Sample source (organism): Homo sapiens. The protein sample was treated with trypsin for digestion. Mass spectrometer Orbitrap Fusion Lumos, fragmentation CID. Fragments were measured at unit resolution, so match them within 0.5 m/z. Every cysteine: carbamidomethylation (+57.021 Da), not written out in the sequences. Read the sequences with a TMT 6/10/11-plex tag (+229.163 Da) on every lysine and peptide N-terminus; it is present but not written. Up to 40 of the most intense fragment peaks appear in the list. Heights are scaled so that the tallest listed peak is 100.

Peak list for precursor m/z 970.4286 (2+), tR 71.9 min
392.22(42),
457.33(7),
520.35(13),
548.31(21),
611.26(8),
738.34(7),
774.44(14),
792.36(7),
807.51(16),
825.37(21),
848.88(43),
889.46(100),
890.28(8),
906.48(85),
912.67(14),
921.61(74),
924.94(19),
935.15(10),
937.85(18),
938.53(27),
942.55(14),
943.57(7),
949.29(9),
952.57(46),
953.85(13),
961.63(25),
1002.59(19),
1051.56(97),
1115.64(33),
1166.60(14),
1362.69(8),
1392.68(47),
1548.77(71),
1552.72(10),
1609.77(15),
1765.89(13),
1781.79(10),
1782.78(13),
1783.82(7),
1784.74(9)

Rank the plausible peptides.
TGCPEDLISCADCGR - 99%

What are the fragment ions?
392.22 y3
738.34 y6
825.37 y7
938.53 y8
1051.56 y9
1166.60 y10
1392.68 y12
1552.72 y13
1609.77 y14
548.31 b3
774.44 b5
889.46 b6
1002.59 b7
1115.64 b8
1362.69 b10
1548.77 b12
1765.89 b14
520.35 a3
961.63 precursor-H2O++
890.28 b6 13C